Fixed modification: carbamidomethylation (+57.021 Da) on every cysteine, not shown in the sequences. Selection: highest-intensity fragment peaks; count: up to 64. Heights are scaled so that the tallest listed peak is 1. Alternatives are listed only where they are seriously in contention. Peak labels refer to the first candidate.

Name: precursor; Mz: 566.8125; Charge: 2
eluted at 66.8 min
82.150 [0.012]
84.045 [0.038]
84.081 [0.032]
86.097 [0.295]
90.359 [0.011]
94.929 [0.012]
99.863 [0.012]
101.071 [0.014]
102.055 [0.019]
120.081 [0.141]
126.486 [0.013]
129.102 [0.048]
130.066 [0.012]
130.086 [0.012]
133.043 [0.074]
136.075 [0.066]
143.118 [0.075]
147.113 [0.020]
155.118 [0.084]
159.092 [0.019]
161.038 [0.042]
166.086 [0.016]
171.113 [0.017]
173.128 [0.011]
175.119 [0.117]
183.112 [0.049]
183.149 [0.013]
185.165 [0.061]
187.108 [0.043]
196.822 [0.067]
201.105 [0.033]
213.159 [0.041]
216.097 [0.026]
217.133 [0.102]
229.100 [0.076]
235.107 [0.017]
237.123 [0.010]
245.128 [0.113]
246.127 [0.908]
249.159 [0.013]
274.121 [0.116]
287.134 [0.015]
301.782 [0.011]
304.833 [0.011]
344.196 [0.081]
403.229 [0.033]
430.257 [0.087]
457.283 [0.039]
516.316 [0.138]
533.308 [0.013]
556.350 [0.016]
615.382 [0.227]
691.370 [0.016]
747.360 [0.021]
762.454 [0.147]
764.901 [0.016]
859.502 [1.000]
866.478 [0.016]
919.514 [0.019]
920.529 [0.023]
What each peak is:
  175.119 y1 +R
  403.229 y3 +VE
  516.316 y4 +L
  615.382 y5 +V
  762.454 y6 +F
  859.502 y7 +P
  430.257 y7++
  274.121 b2 +CL
  287.134 y2-NH3
  133.043 a1
  246.127 a2
  185.165 int VL-CO
  213.159 int VL
  217.133 int PF-CO
  245.128 int PF
  344.196 int PFV
  457.283 int LPFV
  556.350 int PFVLV
  84.045 immonium E-H2O
  86.097 immonium L/I
  102.055 immonium E
  120.081 immonium F
Sequence: CLPFVLVER 0.99
Modifications: only the fixed ones
Formula: C52H85N13O13S
Cleavages seen: 6 of 8
Taxon: Sordaria macrospora
Neutral mass: 1131.610 Da

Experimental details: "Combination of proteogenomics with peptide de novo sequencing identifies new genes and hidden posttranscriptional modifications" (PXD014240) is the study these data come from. The sample derives from Sordaria macrospora. Sample conditions: strain: R19027 (wild type); genotype: wild type; genome: PRJNA391581; material: mycelium; time: 7 days; medium: BMM liquid medium; method: trypsin digestion, pH 8. The proteins were cleaved with trypsin.